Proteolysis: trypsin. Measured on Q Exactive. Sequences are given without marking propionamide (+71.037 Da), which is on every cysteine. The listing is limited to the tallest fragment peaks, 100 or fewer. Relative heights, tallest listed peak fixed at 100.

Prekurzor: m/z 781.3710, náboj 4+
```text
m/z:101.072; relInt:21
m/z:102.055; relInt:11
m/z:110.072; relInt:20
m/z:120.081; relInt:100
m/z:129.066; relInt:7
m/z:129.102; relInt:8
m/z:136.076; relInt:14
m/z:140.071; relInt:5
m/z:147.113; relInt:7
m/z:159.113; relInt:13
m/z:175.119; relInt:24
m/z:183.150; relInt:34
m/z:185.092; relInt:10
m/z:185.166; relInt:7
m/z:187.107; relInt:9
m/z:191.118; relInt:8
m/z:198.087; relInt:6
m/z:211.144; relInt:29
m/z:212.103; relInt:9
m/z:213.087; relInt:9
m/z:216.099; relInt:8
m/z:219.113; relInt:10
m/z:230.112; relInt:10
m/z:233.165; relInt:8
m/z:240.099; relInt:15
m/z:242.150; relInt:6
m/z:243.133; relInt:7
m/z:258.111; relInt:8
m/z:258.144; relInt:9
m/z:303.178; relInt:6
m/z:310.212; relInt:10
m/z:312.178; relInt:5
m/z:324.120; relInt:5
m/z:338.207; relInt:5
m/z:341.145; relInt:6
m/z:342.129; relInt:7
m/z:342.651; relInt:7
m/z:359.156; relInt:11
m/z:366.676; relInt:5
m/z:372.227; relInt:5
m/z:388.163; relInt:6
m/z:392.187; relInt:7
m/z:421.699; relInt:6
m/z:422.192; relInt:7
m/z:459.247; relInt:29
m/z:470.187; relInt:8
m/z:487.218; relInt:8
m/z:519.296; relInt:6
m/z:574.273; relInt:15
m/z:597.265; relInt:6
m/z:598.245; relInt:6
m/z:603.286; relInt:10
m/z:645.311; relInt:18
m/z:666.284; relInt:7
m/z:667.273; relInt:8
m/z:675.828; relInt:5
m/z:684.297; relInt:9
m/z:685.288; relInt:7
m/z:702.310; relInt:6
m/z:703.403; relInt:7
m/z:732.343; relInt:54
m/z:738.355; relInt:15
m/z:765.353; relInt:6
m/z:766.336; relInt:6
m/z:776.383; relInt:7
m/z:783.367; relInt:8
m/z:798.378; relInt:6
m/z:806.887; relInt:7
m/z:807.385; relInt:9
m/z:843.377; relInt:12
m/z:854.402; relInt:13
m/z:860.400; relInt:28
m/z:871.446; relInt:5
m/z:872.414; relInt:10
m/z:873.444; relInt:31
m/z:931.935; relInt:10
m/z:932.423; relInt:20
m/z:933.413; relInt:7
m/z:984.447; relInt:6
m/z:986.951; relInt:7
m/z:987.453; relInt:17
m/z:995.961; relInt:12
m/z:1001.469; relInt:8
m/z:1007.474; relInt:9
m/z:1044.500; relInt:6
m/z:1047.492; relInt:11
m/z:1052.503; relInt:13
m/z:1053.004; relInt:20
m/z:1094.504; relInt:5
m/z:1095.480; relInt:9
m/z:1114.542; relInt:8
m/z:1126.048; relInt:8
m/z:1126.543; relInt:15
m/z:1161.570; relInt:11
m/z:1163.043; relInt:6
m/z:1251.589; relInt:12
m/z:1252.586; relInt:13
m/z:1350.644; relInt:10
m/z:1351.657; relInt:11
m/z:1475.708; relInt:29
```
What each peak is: y1 175.119; y2 312.178; y3 459.247; y4 574.273; y5 645.311; y6 732.343; y6^2 366.676; y7 860.400; y8 1007.474; y9 1094.504; y13 1475.708; y13^2 738.355; y14^2 806.887; y16^2 931.935; y17^2 995.961; y18^2 1052.503; y19^2 1126.048; y20^2 1161.570; b2 230.112; b3 359.156; b4 487.218; b6 702.310; b8 872.414; y7-NH3 843.377; y7-H2O^2 421.699; y7-NH3^2 422.192; y14-NH3^2 798.378; y17-H2O^2 986.951; y17-NH3^2 987.453; b2-H2O 212.103; b2-NH3 213.087; b3-H2O 341.145; b3-NH3 342.129; b4-NH3 470.187; b5-H2O 597.265; b5-NH3 598.245; b6-H2O 684.297; b6-NH3 685.288; b7-H2O 783.367; b8-H2O 854.402; b9-H2O 1001.469; b10-H2O 1114.542; a1 101.072; internal SV-CO 159.113; internal SV 187.107; internal AF-CO 191.118; internal QS-H2O 198.087; internal QS 216.099; internal AF 219.113; internal EQ-H2O 240.099; internal LQ 242.150; internal EQ 258.111; internal SVA 258.144; internal SYH 388.163; E immonium 102.055; H immonium 110.072; F immonium 120.081; Y immonium 136.076; y14^2 iso1 807.385; y18^2 iso1 1053.004; y19^2 iso1 1126.543
Ranked matches:
- QTEQQSVAFLQSYHPGLNSFQSADFHR (0.90)
Mods: none
Elemental formula: C138H200N40O44
Precursor error: -3.0 ppm
Share of listed intensity explained: 68%
Cleavages seen: 20 of 26
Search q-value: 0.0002
Precursor neutral mass: 3121.455 Da